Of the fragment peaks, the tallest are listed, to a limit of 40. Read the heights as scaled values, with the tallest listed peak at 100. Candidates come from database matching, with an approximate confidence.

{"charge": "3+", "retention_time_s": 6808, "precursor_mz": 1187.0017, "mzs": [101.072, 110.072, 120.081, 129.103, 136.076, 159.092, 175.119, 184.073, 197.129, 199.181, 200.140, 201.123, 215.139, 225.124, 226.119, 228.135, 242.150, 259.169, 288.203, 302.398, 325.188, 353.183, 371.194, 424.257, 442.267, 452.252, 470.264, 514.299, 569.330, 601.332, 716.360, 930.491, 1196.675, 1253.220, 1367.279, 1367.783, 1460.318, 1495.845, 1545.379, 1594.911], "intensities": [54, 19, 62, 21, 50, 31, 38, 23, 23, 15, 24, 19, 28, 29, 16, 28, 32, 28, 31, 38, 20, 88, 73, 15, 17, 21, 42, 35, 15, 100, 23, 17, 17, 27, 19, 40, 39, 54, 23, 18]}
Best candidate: ELQVVAWDILLNIIERLLQQLQTLDSPELR
Conf.: 0.90
Calculated monoisotopic mass: 3557.9821 Da
Backbone bonds with an ion: 13 of 29
Organism: Homo sapiens
Neutral mass: 3557.983 Da
Marked peaks: {"y1": 175.119, "y2": 288.203, "y4": 514.299, "y5": 601.332, "y6": 716.360, "y8": 930.491, "y20 2+": 1196.675, "y21 2+": 1253.220, "y23 2+": 1367.279, "y24 2+": 1460.318, "y25 2+": 1495.845, "y26 2+": 1545.379, "y27 2+": 1594.911, "b3": 371.194, "b4": 470.264, "b5": 569.330, "b2-H2O": 225.124, "b3-H2O": 353.183, "b4-H2O": 452.252, "a2": 215.139, "a4": 442.267, "int(QV-CO)": 200.140, "int(QV)": 228.135, "int(LQ)": 242.150, "imm Q": 101.072, "imm W": 159.092, "y23 2+ isotope": 1367.783}

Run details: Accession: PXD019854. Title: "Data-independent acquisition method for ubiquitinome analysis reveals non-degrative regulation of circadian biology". The material is from Homo sapiens. Peptides were produced with trypsin as the protease. How were the spectra acquired? On Q Exactive, using HCD.